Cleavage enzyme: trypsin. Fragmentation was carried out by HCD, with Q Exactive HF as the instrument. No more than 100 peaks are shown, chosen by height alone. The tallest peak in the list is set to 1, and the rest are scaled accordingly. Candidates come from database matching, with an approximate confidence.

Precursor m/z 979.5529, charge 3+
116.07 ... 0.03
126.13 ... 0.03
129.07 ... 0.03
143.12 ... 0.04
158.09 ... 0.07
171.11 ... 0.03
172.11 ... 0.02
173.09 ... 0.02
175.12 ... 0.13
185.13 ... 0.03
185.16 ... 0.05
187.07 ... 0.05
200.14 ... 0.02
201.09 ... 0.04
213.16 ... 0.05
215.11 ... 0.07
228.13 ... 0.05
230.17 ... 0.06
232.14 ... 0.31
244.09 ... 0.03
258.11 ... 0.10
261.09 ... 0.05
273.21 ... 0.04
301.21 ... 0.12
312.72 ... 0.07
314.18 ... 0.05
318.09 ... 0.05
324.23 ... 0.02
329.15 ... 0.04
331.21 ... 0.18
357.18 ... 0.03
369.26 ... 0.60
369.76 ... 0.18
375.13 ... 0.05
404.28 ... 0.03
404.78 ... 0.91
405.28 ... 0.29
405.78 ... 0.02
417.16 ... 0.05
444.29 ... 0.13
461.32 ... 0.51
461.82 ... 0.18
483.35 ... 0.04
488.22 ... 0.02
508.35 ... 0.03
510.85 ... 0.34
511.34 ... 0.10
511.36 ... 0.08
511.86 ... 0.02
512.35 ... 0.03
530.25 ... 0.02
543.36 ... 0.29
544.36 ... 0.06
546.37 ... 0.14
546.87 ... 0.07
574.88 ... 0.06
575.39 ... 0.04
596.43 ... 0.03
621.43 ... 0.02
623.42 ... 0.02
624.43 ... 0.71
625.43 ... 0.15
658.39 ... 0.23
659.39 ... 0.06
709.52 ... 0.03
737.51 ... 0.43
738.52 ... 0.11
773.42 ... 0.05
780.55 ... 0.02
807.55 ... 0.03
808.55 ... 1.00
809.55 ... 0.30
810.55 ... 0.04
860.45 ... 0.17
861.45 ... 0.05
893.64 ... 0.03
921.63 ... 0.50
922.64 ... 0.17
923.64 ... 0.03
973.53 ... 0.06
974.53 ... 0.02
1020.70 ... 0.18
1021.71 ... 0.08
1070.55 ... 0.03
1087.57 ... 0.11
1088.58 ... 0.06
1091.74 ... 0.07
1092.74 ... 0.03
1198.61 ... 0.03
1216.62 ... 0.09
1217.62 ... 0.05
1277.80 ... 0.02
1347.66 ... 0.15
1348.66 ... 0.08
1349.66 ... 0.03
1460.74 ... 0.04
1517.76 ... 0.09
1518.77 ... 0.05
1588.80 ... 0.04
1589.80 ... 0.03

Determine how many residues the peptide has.
Residues: 27.

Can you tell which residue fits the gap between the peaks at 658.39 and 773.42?
A residue mass of 115.03, that of aspartate (D), matches the observed gap of 115.03.

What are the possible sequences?
(tmt)-APILLALVAGEAAGIMENISDDVIVGR
Conf.: 99%

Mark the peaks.
126.13 reporter | 129.07 AG internal | 143.12 VA-CO internal | 158.09 y1-NH3 | 171.11 VA internal | 173.09 EA-CO internal | 175.12 y1 | 185.13 LA internal | 185.16 LV-CO internal | 187.07 GE internal | 200.14 NI-CO internal | 201.09 EA internal | 213.16 LV internal | 215.11 y2-NH3 | 228.13 NI internal | 230.17 tag ion | 232.14 y2 | 244.09 EN internal | 258.11 AGE internal | 261.09 ME internal | 273.21 a1 | 301.21 b1 | 314.18 y3-NH3 | 318.09 SDD internal | 324.23 PIL internal | 329.15 AGEA internal | 331.21 y3 | 357.18 ENI internal | 375.13 MEN internal | 417.16 SDDV internal | 444.29 y4 | 483.35 a3 | 488.22 IMEN internal | 508.35 PILLA internal | 511.34 b3 | 512.35 b3 iso1 | 543.36 y5 | 544.36 y5 iso1 | 596.43 a4 | 621.43 PILLAL internal | 624.43 b4 | 625.43 b4 iso1 | 658.39 y6 | 659.39 y6 iso1 | 709.52 a5 | 737.51 b5 | 738.52 b5 iso1 | 773.42 y7 | 780.55 a6 | 808.55 b6 | 809.55 b6 iso1 | 810.55 b6 iso2 | 860.45 y8 | 861.45 y8 iso1 | 893.64 a7 | 921.63 b7 | 922.64 b7 iso1 | 923.64 b7 iso2 | 973.53 y9 | 974.53 y9 iso1 | 1020.70 b8 | 1021.71 b8 iso1 | 1070.55 y10-NH3 | 1087.57 y10 | 1088.58 y10 iso1 | 1091.74 b9 | 1092.74 b9 iso1 | 1198.61 y11-H2O | 1216.62 y11 | 1217.62 y11 iso1 | 1277.80 b11 | 1347.66 y12 | 1348.66 y12 iso1 | 1349.66 y12 iso2 | 1460.74 y13 | 1517.76 y14 | 1518.77 y14 iso1 | 1588.80 y15 | 1589.80 y15 iso1